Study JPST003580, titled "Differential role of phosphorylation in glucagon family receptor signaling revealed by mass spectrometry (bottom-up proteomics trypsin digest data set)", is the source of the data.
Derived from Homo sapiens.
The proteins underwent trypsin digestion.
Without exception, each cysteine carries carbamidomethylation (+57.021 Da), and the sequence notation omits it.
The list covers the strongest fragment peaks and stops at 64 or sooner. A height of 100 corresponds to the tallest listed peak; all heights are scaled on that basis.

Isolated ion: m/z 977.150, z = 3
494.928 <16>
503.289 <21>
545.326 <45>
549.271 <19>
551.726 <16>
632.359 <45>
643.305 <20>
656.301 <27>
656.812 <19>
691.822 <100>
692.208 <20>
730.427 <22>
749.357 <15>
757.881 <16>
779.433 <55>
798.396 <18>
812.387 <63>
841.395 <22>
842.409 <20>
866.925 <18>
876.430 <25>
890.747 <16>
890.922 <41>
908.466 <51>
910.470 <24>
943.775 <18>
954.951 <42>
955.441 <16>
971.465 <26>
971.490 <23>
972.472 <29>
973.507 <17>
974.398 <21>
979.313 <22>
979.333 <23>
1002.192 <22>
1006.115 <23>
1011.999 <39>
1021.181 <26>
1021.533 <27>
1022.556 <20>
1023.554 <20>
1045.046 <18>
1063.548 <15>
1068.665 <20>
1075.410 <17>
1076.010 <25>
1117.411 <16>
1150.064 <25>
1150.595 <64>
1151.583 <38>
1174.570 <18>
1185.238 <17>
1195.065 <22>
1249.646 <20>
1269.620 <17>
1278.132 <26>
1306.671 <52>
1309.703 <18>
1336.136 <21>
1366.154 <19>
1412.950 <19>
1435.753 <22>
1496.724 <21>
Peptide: unknown